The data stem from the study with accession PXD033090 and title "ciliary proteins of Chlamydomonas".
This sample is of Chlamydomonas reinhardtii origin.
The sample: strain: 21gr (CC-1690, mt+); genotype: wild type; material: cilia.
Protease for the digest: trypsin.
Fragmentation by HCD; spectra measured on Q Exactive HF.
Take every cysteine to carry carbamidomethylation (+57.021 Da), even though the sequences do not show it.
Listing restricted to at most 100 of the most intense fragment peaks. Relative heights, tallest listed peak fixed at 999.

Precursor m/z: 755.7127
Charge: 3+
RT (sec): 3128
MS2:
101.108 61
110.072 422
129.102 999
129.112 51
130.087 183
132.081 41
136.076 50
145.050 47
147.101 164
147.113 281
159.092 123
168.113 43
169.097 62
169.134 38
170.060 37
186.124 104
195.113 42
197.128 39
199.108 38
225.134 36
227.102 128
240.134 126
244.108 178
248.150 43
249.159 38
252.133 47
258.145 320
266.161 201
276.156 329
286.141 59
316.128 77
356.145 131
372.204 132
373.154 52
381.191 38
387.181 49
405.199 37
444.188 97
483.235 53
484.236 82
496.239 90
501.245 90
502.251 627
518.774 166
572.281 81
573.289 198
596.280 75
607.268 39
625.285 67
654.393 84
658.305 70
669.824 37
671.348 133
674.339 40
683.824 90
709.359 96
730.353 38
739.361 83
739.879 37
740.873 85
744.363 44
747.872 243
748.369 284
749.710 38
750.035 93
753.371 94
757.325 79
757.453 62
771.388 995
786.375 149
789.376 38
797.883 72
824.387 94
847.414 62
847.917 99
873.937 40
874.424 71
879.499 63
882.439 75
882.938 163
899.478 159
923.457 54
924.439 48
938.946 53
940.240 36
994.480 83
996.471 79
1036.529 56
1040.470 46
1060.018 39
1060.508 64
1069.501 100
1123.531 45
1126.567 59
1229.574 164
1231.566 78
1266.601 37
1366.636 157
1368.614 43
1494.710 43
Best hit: KGWEAVDLTNDHKPTAPEEK 0.99
Mods: none
Intensity explained: 79%
Cleavages seen: 16 of 19
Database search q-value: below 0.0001
Protein match: PPM-type phosphatase domain-containing protein (CHLRE_01g030200v5, A8HQG8)
Position in protein: 273-292
Species: Chlamydomonas reinhardtii
Neutral mass: 2264.116 Da
Residues the ladder does not order: K1-G2, T9-D11
Interpreted peaks:
147.113 → y1
276.156 → y2
405.199 → y3
502.251 → y4
573.289 → y5
674.339 → y6
771.388 → y7
1036.529 → y9
518.774 → y9 2+
797.883 → y14 2+
847.414 → y15 2+
882.938 → y16 2+
186.124 → b2
372.204 → b3
501.245 → b4
572.281 → b5
671.348 → b6
786.375 → b7
899.478 → b8
1229.574 → b11
1366.636 → b12
683.824 → b12 2+
1494.710 → b13
747.872 → b13 2+
882.439 → b16 2+
1060.018 → b19 2+
129.102 → y1-H2O
130.087 → y1-NH3
258.145 → y2-H2O
387.181 → y3-H2O
484.236 → y4-H2O
753.371 → y7-H2O
789.376 → y14-NH3 2+
874.424 → y16-NH3 2+
938.946 → y17-NH3 2+
1060.508 → y19-NH3 2+
168.113 → b2-H2O
169.097 → b2-NH3
483.235 → b4-H2O
739.361 → b13-NH3 2+
873.937 → b16-NH3 2+
101.108 → a1
749.710 → precursor-H2O 3+
750.035 → precursor-NH3 3+
199.108 → PT internal
227.102 → PE internal
244.108 → GW internal
266.161 → HK internal
286.141 → AVD internal
316.128 → WE internal
356.145 → PEE internal
381.191 → DHK internal
444.188 → GWEA internal
496.239 → PTAPE internal
625.285 → PTAPEE internal
110.072 → imm(H)
159.092 → imm(W)
748.369 → b13 2+ isotope
847.917 → y15 2+ isotope